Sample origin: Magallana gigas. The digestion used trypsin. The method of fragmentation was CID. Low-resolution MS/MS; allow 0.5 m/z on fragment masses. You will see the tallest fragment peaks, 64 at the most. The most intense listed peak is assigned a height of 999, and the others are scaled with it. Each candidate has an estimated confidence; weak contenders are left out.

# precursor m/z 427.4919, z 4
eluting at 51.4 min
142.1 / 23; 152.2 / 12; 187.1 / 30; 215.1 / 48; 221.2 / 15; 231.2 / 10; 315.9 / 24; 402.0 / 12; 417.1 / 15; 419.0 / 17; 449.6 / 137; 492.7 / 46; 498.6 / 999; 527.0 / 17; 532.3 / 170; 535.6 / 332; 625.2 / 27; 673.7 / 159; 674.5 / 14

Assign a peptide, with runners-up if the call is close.
LTFPFVKDEAGNLKK
Assignment confidence: confident, 99%
Alternatives: none

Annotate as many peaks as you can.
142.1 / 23 none; 152.2 / 12 none; 187.1 / 30 a2; 215.1 / 48 b2; 221.2 / 15 none; 231.2 / 10 none; 315.9 / 24 y6²⁺; 402.0 / 12 none; 417.1 / 15 none; 419.0 / 17 none; 449.6 / 137 y12³⁺; 492.7 / 46 none; 498.6 / 999 y13³⁺; 527.0 / 17 none; 532.3 / 170 y14³⁺; 535.6 / 332 none; 625.2 / 27 y11²⁺; 673.7 / 159 y12²⁺; 674.5 / 14 none